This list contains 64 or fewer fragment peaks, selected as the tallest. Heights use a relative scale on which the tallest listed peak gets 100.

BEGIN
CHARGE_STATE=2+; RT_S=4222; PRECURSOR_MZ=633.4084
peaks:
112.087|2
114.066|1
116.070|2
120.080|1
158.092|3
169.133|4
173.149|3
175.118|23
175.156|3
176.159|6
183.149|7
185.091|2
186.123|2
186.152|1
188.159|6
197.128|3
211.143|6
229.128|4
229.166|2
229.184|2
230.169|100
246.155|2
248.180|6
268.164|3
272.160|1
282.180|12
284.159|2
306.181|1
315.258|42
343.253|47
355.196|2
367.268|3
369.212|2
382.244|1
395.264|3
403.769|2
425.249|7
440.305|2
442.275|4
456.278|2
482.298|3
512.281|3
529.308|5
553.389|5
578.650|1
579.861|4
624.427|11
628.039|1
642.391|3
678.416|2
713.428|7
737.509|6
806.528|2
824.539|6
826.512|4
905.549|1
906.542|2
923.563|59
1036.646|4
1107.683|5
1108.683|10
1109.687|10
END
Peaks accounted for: 175.118 = y1, 246.155 = y2, 442.275 = y4, 529.308 = y5, 642.391 = y6, 713.428 = y7, 826.512 = y8, 923.563 = y9, 343.253 = b1, 440.305 = b2, 553.389 = b3, 624.427 = b4, 737.509 = b5, 824.539 = b6, 158.092 = y1-NH3, 229.128 = y2-NH3, 425.249 = y4-NH3, 512.281 = y5-NH3, 905.549 = y9-H2O, 906.542 = y9-NH3, 806.528 = b6-H2O, 315.258 = a1, 169.133 = internal PV-CO, 183.149 = internal PL-CO, 185.091 = internal SP, 197.128 = internal PV, 211.143 = internal PL, 268.164 = internal PVA, 272.160 = internal AIS, 282.180 = internal PLA, 284.159 = internal SPV, 355.196 = internal SPVA, 369.212 = internal AISP, 395.264 = internal PLAI, 482.298 = internal PLAIS, 112.087 = Imm-R-NH3, 230.169 = cleaved tag
Call: (+229.16)-LPLAISPVAR
P(correct): 99%
Mods: a TMT 6/10/11-plex tag on the N-terminus; Formula: C56[13C]4H105N14[15N]O14; Calculated mass: 1264.8070 Da; Precursor mass error: -3.7 ppm; Cleavages seen: 8 of 9; Protein match: Tubulin--tyrosine ligase-like protein 12 (Ttll12, Q3UDE2); Protein positions: 285-294; Organism: Mus musculus; Precursor neutral mass: 1264.802 Da; Order taken from the database: P7-V8

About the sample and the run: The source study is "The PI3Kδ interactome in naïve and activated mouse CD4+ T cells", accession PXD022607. Material from Mus musculus was analysed. Protease for the digest: trypsin. The instrument in this experiment was Q Exactive Plus; ions were fragmented by HCD.